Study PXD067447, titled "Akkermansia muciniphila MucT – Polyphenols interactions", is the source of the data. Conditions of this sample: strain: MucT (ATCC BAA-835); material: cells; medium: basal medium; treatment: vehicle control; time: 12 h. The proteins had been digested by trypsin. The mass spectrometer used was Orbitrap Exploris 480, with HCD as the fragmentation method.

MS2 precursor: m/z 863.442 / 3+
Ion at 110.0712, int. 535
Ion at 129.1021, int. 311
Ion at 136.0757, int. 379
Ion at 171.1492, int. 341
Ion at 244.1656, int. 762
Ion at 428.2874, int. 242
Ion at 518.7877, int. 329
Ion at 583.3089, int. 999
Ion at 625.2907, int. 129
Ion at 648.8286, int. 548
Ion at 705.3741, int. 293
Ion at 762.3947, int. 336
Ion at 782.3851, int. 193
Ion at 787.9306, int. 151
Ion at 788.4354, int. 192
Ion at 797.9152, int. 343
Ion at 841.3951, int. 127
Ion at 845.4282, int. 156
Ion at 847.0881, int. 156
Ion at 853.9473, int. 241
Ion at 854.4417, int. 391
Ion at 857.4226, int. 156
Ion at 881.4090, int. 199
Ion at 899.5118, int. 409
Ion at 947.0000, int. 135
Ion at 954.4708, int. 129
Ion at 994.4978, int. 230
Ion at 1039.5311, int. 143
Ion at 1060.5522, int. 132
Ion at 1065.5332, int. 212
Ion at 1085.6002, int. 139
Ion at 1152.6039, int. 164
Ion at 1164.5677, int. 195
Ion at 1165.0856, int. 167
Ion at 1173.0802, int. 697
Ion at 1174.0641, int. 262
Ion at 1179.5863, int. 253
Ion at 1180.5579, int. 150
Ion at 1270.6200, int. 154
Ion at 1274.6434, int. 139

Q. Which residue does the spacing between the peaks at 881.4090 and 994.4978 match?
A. gap=113.0888; residue=leucine or isoleucine (L/I); residue mass=113.0841

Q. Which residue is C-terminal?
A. Lysine, symbol K.

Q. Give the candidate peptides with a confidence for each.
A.
1. NAFRPLTVHEMLNALNAAHEDPK [confident, 99%]

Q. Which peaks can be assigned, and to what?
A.
| m/z | ion |
|---|---|
| 110.0712 | H immonium |
| 129.1021 | y(1)-H2O |
| 244.1656 | y(2) |
| 518.7877 | b(9)^2+ |
| 583.3089 | b(10)^2+ |
| 625.2907 | y(5) |
| 648.8286 | b(11)^2+ |
| 705.3741 | b(12)^2+ |
| 762.3947 | b(13)^2+ |
| 797.9152 | b(14)^2+ |
| 881.4090 | y(8) |
| 899.5118 | b(8) |
| 947.0000 | b(17)^2+ |
| 994.4978 | y(9) |
| 1065.5332 | y(10) |
| 1164.5677 | b(21)-NH3^2+ |
| 1173.0802 | b(21)^2+ |
| 1179.5863 | y(11) |
| 1274.6434 | y(12)-H2O |

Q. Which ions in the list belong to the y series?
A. y2, y5, y8, y9, y10 and y11.

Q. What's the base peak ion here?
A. m/z 583.3089 is assigned as b(10)^2+, that is, the first 10 residues (NAFRPLTVHE), charge 2+.

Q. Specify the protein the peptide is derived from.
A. 1,4-dihydroxy-2-naphthoyl-CoA synthase (menB, B2UMY4), residues 36 to 58.

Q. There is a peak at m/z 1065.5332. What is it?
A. The ion y(10) accounts for m/z 1065.5332: the last 10 residues (ALNAAHEDPK), charge 1+.